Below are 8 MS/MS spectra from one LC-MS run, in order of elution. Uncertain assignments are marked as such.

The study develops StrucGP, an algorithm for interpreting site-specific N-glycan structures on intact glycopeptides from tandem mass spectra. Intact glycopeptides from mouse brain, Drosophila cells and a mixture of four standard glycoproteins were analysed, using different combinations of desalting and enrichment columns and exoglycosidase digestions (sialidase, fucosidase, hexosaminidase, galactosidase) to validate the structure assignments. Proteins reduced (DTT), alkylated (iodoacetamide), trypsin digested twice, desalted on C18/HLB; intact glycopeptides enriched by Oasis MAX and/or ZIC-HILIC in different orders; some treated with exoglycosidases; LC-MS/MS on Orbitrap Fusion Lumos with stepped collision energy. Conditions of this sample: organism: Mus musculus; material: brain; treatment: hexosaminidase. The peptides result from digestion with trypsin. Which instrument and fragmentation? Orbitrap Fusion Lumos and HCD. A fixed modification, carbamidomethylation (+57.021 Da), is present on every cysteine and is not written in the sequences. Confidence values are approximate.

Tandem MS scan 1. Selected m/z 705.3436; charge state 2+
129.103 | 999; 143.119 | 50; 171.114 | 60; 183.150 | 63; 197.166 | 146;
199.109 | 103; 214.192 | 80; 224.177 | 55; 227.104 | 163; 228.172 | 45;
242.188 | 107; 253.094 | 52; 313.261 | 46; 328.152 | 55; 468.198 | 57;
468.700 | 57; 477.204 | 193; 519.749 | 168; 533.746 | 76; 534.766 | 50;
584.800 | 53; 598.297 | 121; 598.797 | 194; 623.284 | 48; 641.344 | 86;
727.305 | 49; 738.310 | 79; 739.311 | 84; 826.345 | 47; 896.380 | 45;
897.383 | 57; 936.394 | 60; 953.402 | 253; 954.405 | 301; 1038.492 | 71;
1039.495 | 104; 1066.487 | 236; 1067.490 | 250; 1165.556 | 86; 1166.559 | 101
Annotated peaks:
y6	727.305
y9 +LQA	1039.495
b2 +VA	171.114
a2	143.119
Putative peptide: VAAELQAGTCYIN, 60%

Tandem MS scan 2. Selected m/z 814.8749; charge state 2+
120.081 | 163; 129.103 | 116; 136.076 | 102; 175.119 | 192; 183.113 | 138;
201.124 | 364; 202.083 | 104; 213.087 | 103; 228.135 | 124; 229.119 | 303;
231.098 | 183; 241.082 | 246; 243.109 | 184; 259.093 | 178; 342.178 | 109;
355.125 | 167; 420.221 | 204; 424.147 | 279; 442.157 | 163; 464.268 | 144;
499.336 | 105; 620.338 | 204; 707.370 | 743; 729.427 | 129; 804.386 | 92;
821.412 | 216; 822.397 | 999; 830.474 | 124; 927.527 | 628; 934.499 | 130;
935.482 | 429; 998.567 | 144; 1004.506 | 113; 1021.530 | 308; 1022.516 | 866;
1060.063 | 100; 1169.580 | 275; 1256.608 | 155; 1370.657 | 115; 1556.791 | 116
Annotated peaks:
y1 +R	175.119
y4 +SSA	420.221
y6 +SI	620.338
y7 +S	707.370
y8 +N(+0.98)	822.397
y9 +L	935.482
y10 +S	1022.516
y11 +F	1169.580
y12 +S	1256.608
y13 +N	1370.657
b2 +EE	259.093
y8-18	804.386
y10-18	1004.506
b2-18	241.082
b3-18	355.125
b4-18	442.157
a2	231.098
internal SL-18	183.113
internal SL	201.124
internal NS	202.083
internal LN(+0.98)	229.119
immonium F	120.081
Putative peptide: EENSFSLN(+0.98)SSISSAR, 98%

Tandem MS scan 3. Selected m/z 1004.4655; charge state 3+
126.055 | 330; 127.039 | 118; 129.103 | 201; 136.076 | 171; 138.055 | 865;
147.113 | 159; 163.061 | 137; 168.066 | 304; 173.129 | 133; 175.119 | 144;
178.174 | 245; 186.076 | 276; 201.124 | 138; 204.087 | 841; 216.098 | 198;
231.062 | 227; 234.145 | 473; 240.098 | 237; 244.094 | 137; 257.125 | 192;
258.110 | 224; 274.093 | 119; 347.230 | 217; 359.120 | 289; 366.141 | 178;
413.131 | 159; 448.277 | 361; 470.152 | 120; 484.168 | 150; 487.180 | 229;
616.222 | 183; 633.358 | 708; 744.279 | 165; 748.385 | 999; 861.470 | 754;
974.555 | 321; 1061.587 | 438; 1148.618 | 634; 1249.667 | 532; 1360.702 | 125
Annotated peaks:
y1 +K	147.113
y2 +S	234.145
y3 +L	347.230
y4 +T	448.277
y6 +GQ	633.358
y7 +D	748.385
y8 +I	861.470
y9 +L	974.555
y10 +S	1061.587
y11 +S	1148.618
y12 +T	1249.667
b2 +DD	231.062
b3 +Q	359.120
b4 +Q	487.180
b5 +Q(+0.98)	616.222
b7 +GA	744.279
y1-18	129.103
y13-17	1360.702
b4-17	470.152
internal SL-28	173.129
internal SL	201.124
internal SQ	216.098
internal DQ	244.094
internal QQ	257.125
internal QQ(+0.98)	258.110
Putative peptide: DDQQQ(+0.98)GASLGTSQDNSQTSSLIDGQTLSK at M+1, 80%; or DDQQQ(+0.98)GASLGTSQDN(+0.98)SQTSSLIDGQTLSK, 5%

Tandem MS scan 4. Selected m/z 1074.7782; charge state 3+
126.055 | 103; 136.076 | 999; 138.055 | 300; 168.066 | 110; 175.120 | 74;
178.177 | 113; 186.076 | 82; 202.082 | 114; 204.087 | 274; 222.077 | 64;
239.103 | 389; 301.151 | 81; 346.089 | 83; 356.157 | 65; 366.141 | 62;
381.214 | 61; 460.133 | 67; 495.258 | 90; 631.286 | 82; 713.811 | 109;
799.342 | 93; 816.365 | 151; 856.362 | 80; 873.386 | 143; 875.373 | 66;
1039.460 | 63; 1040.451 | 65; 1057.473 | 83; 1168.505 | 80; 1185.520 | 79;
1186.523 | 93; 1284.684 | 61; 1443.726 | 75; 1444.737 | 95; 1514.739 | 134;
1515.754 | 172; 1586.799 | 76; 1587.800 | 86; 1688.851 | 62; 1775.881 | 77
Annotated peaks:
y2 +YG	239.103
b6	631.286
b9 +GGA	816.365
b10 +G	873.386
b12 +PS	1057.473
b13 +Q	1185.520
b9-17	799.342
b10-17	856.362
b12-18	1039.460
b12-17	1040.451
b13-17	1168.505
internal GSG	202.082
internal GGSV	301.151
internal DN(+0.98)D	346.089
internal PSGN	356.157
immonium Y	136.076
b13 isotope	1186.523
Putative peptide: FPSGNQGGAGPSQGSGGGTGGSVYTEDN(+0.98)DDDLYG at M+1, 30%; or FPSGNQGGAGPSQ(+0.98)GSGGGTGGSVYTEDNDDDLYG at M+1, 30%

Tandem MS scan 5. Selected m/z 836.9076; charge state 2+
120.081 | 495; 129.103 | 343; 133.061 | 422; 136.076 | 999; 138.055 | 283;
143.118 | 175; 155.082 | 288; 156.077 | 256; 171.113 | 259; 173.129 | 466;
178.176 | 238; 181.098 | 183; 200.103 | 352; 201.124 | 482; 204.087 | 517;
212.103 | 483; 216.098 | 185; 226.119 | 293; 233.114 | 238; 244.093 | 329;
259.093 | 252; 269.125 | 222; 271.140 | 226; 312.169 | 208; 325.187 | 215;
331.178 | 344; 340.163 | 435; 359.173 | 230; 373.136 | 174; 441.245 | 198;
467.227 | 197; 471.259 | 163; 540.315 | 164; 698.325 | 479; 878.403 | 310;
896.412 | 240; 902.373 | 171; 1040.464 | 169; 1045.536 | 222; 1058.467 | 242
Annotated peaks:
y1 +N	133.061
b2 +NE	244.093
b3 +E	373.136
b8	902.373
b10 +VG	1058.467
b10-18	1040.464
a2	216.098
Putative peptide: NEEDATELVGLAQAVN, 70%

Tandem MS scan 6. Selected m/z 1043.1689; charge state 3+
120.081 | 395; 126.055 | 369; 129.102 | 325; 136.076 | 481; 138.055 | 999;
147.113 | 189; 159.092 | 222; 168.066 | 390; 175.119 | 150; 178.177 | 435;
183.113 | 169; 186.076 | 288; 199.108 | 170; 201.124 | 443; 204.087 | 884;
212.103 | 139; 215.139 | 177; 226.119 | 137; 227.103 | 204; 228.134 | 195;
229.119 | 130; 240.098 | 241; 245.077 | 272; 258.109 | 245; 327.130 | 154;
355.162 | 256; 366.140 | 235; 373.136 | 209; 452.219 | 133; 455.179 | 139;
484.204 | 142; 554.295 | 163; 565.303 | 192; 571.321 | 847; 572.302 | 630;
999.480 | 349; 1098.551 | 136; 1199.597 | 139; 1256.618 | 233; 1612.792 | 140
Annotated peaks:
y1 +K	147.113
y4 +MSS	452.219
y5 +L	565.303
y9	999.480
y10 +V	1098.551
y11 +T	1199.597
y12 +G	1256.618
y16	1612.792
b2 +EQ	258.109
y1-18	129.102
b2-18	240.098
internal PEQ	355.162
internal PEQE	484.204
immonium F	120.081
Putative peptide: EQFDSLTPLPEQEGPTTGTVGTFELMSSK at M+1, 90%

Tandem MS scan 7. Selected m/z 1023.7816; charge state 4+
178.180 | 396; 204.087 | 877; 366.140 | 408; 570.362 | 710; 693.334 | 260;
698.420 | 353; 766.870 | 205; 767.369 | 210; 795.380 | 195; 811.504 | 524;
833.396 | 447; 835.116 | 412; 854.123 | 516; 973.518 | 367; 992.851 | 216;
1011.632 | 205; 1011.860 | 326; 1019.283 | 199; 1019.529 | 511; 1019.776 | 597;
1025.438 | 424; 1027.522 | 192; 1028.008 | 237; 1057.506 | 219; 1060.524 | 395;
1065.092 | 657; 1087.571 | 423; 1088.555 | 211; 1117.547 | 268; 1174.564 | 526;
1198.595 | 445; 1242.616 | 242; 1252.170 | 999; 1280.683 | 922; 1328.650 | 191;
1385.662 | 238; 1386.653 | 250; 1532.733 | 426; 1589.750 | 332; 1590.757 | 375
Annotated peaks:
y5	570.362
y6 +Q	698.420
y7 +L	811.504
y20^2	1065.092
y24^2	1252.170
y24^3	835.116
y25^2 +G	1280.683
y25^3	854.123
y29^3	973.518
b10	833.396
b13 +GGL	1060.524
b14 +G	1117.547
b15 +G	1174.564
b17 +PG	1328.650
b18 +G	1385.662
b19 +F	1532.733
b20 +G	1589.750
b18 isotope	1386.653
b20 isotope	1590.757
Putative peptide: FGGFGGPGGVGGLGGPGGFGPGGYPGGIHEVSVNQSLLQPLNVK, 90%

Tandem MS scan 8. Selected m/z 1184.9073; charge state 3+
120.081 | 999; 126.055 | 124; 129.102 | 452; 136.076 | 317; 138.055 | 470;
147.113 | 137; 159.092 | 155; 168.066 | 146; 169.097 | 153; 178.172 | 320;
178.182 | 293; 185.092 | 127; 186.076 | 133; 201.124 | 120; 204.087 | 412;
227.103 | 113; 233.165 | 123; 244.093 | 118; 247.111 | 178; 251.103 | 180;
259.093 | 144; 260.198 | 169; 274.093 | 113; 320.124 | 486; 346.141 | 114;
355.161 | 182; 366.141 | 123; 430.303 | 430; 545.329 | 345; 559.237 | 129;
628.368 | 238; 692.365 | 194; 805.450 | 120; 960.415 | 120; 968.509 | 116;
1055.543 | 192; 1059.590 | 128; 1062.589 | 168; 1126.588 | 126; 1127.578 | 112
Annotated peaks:
y1 +K	147.113
y2 +I	260.198
y4 +GI	430.303
y5 +N(+0.98)	545.329
y6 +M(+15.99)	692.365
y7 +I	805.450
y8 +Y	968.509
y9 +S	1055.543
y10 +A	1126.588
b3 +GDF	320.124
y1-18	129.102
y6-64	628.368
y10-64	1062.589
internal PA	169.097
internal SL	201.124
internal EN	244.093
internal SY	251.103
immonium F	120.081
immonium Y	136.076
Putative peptide: GDFLASLENDIKPAFGTNQEDYASYIM(+15.99)N(+0.98)GIIK at M+1, 75%; or GDFLASLENDIKPAFGTN(+0.98)QEDYASYIM(+15.99)N(+0.98)GIIK, 5%